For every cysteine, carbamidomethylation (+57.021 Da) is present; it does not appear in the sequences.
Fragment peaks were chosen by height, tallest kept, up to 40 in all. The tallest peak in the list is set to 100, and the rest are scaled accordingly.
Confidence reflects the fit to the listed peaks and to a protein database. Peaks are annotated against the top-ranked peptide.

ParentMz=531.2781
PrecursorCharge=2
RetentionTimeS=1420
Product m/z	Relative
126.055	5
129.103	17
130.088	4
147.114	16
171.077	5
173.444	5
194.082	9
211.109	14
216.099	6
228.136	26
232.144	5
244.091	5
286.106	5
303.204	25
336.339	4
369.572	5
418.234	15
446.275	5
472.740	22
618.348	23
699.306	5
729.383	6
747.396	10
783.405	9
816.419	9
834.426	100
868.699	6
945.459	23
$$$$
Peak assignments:
129.10 → y1-H2O
130.09 → y1-NH3
147.11 → y1
211.11 → b2-NH3
216.10 → int(QS)
228.14 → b2
303.20 → y3
418.23 → y4
472.74 → y9-H2O++
618.35 → y6
729.38 → y7-H2O
747.40 → y7
816.42 → y8-H2O
834.43 → y8
945.46 → y9-NH3
Peptide call: VQSESLDGVK
Chance of being right: 0.99
Formula: C44H76N12O18
Calculated mass: 1060.5401 Da
Share of listed intensity explained: 81%
Cleavages seen: 6 of 9
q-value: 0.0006
From protein: Serine/arginine repetitive matrix protein 1-like (LOC113503657, A0A7E5WMZ1)
Protein positions: 55-64
Organism: Trichoplusia ni
Order not shown by the fragments: V1-Q2, S5-L6, G8-V9

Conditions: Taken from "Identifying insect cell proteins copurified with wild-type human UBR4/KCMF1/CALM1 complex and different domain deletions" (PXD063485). Organism(s): Trichoplusia ni. The digesting enzyme was trypsin. Instrument used: Orbitrap Exploris 480. Fragmentation used: HCD.